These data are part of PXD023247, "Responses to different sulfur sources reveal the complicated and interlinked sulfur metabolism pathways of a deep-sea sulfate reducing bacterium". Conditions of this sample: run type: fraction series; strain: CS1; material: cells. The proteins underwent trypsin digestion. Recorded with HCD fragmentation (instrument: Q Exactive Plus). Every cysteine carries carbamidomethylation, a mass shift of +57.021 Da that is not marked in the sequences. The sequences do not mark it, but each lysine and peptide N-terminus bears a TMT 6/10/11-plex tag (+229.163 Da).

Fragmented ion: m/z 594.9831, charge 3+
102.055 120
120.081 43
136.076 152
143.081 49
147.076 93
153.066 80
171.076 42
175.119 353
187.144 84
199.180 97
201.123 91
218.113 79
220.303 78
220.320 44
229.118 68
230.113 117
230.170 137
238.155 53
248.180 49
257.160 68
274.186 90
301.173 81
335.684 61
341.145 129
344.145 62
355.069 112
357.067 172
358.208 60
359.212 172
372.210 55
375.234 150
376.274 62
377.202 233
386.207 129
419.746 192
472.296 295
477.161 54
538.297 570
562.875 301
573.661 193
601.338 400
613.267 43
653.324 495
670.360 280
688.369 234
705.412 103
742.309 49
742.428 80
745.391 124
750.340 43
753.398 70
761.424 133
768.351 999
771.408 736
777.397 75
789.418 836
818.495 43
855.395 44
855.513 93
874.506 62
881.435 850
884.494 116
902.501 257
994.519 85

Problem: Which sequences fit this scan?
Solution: ELESTILDDYTVR
Reliability: 99%

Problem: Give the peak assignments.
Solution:
102.055: imm. E
136.076: imm. Y
175.119: y(1)
201.123: int. TV
229.118: int. LD
230.170: whole tag
257.160: y(2)-NH3
274.186: y(2)
344.145: int. LDD
358.208: y(3)-NH3
359.212: b(1)
375.234: y(3)
472.296: b(2)
538.297: y(4)
601.338: b(3)
653.324: y(5)
670.360: b(4)-H2O
688.369: b(4)
750.340: y(6)-H2O
761.424: a(5)
768.351: y(6)
771.408: b(5)-H2O
789.418: b(5)
874.506: a(6)
881.435: y(7)
884.494: b(6)-H2O
902.501: b(6)
994.519: y(8)